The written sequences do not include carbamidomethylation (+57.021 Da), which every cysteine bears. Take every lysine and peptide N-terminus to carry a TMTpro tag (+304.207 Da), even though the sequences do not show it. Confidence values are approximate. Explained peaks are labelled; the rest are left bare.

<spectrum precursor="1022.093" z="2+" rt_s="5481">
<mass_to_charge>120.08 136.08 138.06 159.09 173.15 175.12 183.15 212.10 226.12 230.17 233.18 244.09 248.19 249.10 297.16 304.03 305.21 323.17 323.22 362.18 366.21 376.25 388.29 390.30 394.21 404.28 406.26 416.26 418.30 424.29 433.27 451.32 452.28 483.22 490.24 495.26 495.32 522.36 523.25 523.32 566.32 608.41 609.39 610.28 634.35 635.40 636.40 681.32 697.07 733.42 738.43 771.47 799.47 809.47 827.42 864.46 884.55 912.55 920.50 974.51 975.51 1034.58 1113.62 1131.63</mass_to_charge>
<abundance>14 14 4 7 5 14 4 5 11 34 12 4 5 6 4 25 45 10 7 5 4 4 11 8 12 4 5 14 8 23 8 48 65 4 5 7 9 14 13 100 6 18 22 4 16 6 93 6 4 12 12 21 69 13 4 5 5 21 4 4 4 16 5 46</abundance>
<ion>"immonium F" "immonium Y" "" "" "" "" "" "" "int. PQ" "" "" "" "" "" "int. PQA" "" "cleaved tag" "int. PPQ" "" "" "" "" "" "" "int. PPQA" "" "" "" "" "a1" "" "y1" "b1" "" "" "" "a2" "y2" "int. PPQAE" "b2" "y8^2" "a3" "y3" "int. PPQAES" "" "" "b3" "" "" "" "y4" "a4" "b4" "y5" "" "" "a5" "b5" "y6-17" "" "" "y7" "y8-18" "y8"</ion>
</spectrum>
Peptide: FAIYLPPQAESAK
Conf.: 99%
PTMs: only the fixed ones
Elemental formula: C84[13C]14H153N17[15N]4O25
Calculated mass: 2042.1698 Da
Matched intensity: 72%
Bonds covered: 11 of 12
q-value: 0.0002
Species: Rattus norvegicus
Precursor neutral mass: 2042.171 Da
Order not shown by the fragments: P7-Q8

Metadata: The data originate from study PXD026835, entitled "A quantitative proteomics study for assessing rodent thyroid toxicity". The sample derives from Rattus norvegicus. Conditions of this sample: strain: Wistar (RjHan:WI), male; material: liver; fraction: 2. Proteolysis was carried out with trypsin. MS/MS on Q Exactive HF, fragmentation by HCD.